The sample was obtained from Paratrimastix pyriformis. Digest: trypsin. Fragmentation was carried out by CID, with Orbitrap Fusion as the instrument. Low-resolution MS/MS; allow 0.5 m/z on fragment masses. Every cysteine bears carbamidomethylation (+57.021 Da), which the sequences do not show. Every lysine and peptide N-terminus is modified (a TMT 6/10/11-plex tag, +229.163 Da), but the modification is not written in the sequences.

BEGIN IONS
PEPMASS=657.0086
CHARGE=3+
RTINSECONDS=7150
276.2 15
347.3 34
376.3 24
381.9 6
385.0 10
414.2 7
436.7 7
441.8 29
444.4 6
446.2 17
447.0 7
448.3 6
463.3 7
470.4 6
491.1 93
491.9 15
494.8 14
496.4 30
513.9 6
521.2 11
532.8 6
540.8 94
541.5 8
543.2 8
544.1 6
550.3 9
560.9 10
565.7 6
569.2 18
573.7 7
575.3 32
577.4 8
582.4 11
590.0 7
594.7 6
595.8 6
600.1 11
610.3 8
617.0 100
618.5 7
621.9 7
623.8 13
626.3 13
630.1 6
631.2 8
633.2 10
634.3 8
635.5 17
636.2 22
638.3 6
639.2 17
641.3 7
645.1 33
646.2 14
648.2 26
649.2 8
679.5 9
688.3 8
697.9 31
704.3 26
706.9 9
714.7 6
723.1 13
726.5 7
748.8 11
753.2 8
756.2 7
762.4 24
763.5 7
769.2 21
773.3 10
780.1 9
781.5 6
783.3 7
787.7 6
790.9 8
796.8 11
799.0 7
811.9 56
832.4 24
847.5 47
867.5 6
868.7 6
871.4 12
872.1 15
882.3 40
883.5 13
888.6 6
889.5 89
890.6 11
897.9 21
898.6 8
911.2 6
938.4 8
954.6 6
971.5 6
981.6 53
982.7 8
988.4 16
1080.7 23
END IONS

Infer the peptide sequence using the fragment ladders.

Given a precursor m/z of 657.0086 and a charge of 3+, the neutral mass equals 1968.004 Da.

For the y series, read from the C-terminus and start from water plus a proton (19.018):
y2 276.2: +257.2 = perhaps A + W, or C(+57.02) + P, or E + Q, or R + T (order unknown)
y3 347.3: +71.1 = A
y4 446.2: +98.9 = V
y5 575.3: +129.1 = E
y6 704.3: +129.0 = E
y7 832.4: +128.1 = Q
y8 889.5: +57.1 = G
y9 988.4: +98.9 = V
The last y ion falls 980.6 short of MH+, which corresponds to a gap (residues unknown)

In the b series, reading runs from the N-terminus and begins at a proton (1.007):
b ion 638.3: +637.3 = a gap (residues unknown)
b ion 769.2: +130.9 = M
b ion 882.3: +113.1 = L/I
b ion 981.6: +99.3 = V
b ion 1080.7: +99.1 = V

Putting the steps together: <gap 637.3>MLVVGQEEVA<gap 257.2>. This is not a full sequence. Each L may be isoleucine.

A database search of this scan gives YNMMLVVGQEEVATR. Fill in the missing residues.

- [TMT6plex]-YNM: calculated 637.310, observed 637.3
- TR: calculated 257.149, observed 257.2
Calculated mass 1968.001 Da; observed 1968.004 Da.

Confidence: 0.99
What each peak is:
y2 276.2
y3 347.3
y4 446.2
y4 isotope 447.0
y9^2 494.8
b7^2 540.8
b8^2 569.2
y5 575.3
a3 610.3
b9^2 633.2
b3 638.3
b10^2 697.9
y6 704.3
b11^2 762.4
b4 769.2
b12^2 811.9
y7 832.4
b13^2 847.5
b5 882.3
b5 isotope 883.5
y8 889.5
y8 isotope 890.6
b14^2 897.9
b6 981.6
b6 isotope 982.7
y9 988.4
b7 1080.7